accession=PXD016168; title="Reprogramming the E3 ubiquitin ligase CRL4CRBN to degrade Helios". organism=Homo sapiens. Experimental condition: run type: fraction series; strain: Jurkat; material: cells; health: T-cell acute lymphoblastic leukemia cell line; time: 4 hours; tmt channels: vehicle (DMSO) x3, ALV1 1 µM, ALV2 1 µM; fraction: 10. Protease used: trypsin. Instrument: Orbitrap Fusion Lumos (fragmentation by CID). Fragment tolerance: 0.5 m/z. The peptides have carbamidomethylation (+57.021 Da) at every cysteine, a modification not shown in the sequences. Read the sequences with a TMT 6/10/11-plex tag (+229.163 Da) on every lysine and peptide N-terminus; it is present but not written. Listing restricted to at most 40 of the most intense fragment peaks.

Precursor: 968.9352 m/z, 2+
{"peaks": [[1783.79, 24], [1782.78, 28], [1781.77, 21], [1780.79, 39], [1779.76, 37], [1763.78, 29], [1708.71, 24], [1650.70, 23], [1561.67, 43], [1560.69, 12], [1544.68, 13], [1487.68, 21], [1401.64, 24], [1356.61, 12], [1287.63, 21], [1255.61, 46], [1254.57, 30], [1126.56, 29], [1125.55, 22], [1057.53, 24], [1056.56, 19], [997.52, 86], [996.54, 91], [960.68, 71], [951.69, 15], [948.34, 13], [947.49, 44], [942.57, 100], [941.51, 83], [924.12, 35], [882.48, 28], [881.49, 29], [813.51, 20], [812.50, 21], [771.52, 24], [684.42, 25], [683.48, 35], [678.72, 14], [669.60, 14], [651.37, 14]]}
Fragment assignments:
| m/z | ion |
|---|---|
| 683.48 | y5 |
| 812.50 | y6 +E |
| 941.51 | y7 +E |
| 1056.56 | y8 +D |
| 1560.69 | y12 |
| 651.37 | b3 +FCN |
| 881.49 | b5 +TE |
| 996.54 | b6 +D |
| 1125.55 | b7 +E |
| 1254.57 | b8 +E |
Peptide matches:
  FCNTEDEETMYLR (99%)
Mods: only the fixed ones
Formula: C79[13C]4H126N19[15N]O29S2
Precursor mass error: +0.7 ppm
Explained intensity: 27%
Backbone bonds with an ion: 6 of 12
Source protein: STING ER exit protein (STEEP1, Q9H5V9)
Species: Homo sapiens